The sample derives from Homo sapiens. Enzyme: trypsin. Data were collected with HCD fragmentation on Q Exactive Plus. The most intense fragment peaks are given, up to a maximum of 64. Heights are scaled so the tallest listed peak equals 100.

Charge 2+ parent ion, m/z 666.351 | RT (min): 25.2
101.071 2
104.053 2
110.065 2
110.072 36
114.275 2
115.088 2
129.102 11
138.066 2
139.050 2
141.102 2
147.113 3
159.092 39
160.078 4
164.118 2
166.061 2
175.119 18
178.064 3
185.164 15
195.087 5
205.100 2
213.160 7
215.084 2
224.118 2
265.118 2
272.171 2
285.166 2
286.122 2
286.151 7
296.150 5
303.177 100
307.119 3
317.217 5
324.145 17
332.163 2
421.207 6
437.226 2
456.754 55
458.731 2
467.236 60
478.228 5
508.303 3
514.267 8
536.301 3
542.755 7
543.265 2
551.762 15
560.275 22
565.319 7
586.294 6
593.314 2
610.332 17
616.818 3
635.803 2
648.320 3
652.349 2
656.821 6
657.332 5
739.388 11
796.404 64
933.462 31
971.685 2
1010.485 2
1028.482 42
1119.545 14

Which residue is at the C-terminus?
Arginine (R).

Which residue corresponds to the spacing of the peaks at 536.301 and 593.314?
The spacing comes out at 57.013. That corresponds to glycine (G), residue mass 57.021.

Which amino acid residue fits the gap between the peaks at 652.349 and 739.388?
The gap comes to 87.039. The residue that fits is serine (S), residue mass 87.032.

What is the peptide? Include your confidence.
VIWHGSSPHGVR
Reliability: 99%

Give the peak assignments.
796.404 y8, 467.236 y9²⁺, 159.092 immonium W, 110.072 immonium H, 933.462 y9, 560.275 y10²⁺, 175.119 y1, 324.145 int WH, 551.762 y10-NH3²⁺, 185.164 a2, 1119.545 y10, 739.388 y7, 565.319 y5, 213.160 b2, 296.150 int WH-CO, 195.087 int HG, 616.818 y11²⁺, 508.303 a4, 536.301 b4, 652.349 y6, 593.314 b5